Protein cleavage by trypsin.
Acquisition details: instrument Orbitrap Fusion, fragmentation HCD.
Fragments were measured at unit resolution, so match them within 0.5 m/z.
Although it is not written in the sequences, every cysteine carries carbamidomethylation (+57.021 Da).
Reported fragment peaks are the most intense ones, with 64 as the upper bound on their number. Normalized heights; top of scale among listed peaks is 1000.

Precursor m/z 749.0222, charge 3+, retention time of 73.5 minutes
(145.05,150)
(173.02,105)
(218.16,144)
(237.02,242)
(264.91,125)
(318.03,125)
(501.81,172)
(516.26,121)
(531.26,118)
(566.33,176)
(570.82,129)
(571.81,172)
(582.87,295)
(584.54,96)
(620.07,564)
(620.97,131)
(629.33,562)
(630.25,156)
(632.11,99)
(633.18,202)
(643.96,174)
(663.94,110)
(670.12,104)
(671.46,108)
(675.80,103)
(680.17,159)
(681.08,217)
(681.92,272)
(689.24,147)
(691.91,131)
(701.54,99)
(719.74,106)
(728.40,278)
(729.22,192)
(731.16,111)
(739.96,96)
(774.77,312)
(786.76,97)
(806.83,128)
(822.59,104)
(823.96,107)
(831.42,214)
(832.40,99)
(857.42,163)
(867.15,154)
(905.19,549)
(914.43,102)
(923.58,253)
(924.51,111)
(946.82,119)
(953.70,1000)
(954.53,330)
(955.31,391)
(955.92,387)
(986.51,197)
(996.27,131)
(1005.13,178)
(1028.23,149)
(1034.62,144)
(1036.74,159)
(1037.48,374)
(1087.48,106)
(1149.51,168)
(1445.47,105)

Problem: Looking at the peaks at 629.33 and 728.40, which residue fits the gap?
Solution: The interval measures 99.07 and matches valine (V), residue mass 99.07.

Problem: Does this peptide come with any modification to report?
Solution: Yes, namely oxidation on M5.

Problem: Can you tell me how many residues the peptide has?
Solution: Its length is 19 residues.

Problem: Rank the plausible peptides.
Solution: ATYTM[Oxidation]IFDHYEEVPNSIAK (confidence 99%)

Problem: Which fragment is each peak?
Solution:
145.05	a2+
173.02	b2+
218.16	y2+
318.03	b3-H2O+
566.33	y10-H2O++ or b5-H2O+
629.33	y6+
643.96	y11++
691.91	y17+++
701.54	y12++
728.40	y7+
774.77	y13++
831.42	y14++
857.42	y8+ or b14++
905.19	y15++
914.43	b15++
955.31	y16++
986.51	y9+
1037.48	y17++
1087.48	y18++
1149.51	y10+

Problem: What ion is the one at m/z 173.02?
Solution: mz=173.02; ion=b2+; description=the first 2 residues (AT), charge 1+